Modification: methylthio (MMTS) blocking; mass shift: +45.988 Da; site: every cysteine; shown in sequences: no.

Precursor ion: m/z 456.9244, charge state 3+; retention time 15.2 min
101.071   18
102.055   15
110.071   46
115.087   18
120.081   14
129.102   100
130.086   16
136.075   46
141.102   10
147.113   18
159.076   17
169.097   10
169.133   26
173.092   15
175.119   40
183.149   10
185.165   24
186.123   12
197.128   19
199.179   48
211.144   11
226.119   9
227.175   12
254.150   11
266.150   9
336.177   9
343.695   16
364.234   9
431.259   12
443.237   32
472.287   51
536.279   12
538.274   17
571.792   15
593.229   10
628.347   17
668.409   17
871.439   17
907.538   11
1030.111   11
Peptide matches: {"ILATVDQGKPGNR": "99%"}
PTMs: none
Theoretical neutral mass: 1367.7521 Da
Intensity explained: 25%
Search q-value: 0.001
Protein: Regucalcin-like (LOC103512145, A0A3Q0J3G6)
Residues: 109-121
Protein's organism: Diaphorina citri
Residues whose order the peaks leave open: T4-V5, D6-Q7, G8-K9, P10-N12
Fragment matches:
- y1, 175.119
- y4, 443.237
- y6, 628.347
- y8, 871.439
- y10^2+, 536.279
- y11^2+, 571.792
- b2, 227.175
- a2, 199.179
- immonium Q, 101.071

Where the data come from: The sample analysed here came from Diaphorina citri. Proteins were proteolysed with trypsin. The instrument was Q Exactive.